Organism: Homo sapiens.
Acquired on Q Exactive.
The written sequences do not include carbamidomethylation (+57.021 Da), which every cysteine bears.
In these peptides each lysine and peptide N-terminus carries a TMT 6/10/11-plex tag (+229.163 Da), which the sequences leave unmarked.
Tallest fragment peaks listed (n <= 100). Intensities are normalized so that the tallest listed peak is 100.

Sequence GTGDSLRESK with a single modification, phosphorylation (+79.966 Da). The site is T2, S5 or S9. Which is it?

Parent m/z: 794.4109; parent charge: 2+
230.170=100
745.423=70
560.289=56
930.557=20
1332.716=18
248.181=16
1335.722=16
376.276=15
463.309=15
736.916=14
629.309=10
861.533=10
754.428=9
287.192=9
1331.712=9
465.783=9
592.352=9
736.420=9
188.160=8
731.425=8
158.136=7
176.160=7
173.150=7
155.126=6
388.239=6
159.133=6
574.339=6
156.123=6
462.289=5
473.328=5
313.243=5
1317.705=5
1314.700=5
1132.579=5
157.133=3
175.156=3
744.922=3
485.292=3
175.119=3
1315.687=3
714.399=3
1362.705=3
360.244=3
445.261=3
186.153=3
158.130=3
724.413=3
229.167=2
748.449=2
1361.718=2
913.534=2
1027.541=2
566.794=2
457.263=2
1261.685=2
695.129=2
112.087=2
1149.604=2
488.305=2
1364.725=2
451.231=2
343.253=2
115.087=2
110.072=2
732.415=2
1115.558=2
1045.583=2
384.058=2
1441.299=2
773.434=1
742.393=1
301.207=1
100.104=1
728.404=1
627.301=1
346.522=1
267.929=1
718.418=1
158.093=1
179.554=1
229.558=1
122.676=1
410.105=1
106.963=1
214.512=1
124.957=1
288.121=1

The modification must be on S5, not on T2, to fit b2 at 388.239, b3 at 445.261 and b4 at 560.289. ion(s): y2 at 463.309, y3 at 592.352 and y5 at 861.533 | fits: S5 | does not fit: S9. The peptide is GTGDS[+79.9663]LRESK; the site is S5.

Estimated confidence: 0.99
Labelled peaks: 112.087 immonium R-NH3, 230.170 intact tag, 287.192 b1, 360.244 a2, 376.276 y1, 388.239 b2, 445.261 b3, 463.309 y2, 465.783 y6-H3PO4(2+), 560.289 b4, 574.339 y3-H2O, 592.352 y3, 629.309 b5-H3PO4, 731.425 y4-NH3, 742.393 b6-H3PO4, 745.423 precursor-H3PO4(2+), 748.449 y4, 861.533 y5, 930.557 y6-H3PO4, 1027.541 b8-H3PO4, 1045.583 y7-H3PO4